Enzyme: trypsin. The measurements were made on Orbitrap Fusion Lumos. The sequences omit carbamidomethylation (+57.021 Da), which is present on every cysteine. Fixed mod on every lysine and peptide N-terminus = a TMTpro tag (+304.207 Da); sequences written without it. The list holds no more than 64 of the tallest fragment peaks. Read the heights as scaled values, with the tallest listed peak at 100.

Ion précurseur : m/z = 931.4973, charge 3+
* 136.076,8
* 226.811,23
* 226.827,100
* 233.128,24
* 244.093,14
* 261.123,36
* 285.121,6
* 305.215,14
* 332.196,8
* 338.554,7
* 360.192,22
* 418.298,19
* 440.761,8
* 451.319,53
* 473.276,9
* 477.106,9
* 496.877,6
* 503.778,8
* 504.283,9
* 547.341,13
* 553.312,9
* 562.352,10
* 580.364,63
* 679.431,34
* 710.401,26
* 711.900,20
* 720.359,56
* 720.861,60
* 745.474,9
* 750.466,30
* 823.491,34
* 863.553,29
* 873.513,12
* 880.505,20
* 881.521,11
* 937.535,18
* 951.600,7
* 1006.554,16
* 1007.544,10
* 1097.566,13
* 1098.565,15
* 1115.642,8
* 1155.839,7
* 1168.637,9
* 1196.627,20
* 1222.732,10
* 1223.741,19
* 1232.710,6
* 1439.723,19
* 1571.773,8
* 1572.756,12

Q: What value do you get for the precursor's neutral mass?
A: Take the m/z, subtract 1.00728, multiply what remains by 3, and you get 2791.470 Da.

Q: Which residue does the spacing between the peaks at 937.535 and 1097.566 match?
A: A gap of 160.031 fits cysteine (C) with carbamidomethylation, residue mass 160.031.

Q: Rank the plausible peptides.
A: IEYLGGCVNEMPYVLAVEK (confidence 99%)

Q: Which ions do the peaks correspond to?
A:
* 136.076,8 imm(Y)
* 226.811,23 ?
* 226.827,100 ?
* 233.128,24 int. PY-28
* 244.093,14 int. NE
* 261.123,36 int. PY
* 285.121,6 ?
* 305.215,14 tag ion
* 332.196,8 ?
* 338.554,7 ?
* 360.192,22 int. PYV
* 418.298,19 b1
* 440.761,8 ?
* 451.319,53 y1
* 473.276,9 int. PYVL
* 477.106,9 ?
* 496.877,6 ?
* 503.778,8 ?
* 504.283,9 ?
* 547.341,13 b2
* 553.312,9 ?
* 562.352,10 y2-18
* 580.364,63 y2
* 679.431,34 y3
* 710.401,26 b3
* 711.900,20 ?
* 720.359,56 ?
* 720.861,60 ?
* 745.474,9 ?
* 750.466,30 y4
* 823.491,34 b4
* 863.553,29 y5
* 873.513,12 ?
* 880.505,20 b5
* 881.521,11 ?
* 937.535,18 b6
* 951.600,7 ?
* 1006.554,16 ?
* 1007.544,10 ?
* 1097.566,13 b7
* 1098.565,15 b7 M+1
* 1115.642,8 ?
* 1155.839,7 ?
* 1168.637,9 a8
* 1196.627,20 b8
* 1222.732,10 y8
* 1223.741,19 ?
* 1232.710,6 ?
* 1439.723,19 b10
* 1571.773,8 ?
* 1572.756,12 ?

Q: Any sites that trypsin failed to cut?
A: No missed cleavages.

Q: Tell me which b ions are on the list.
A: b1, b2, b3, b4, b5, b6, b7, b8 and b10.

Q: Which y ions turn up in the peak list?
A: y1, y2, y3, y4, y5 and y8.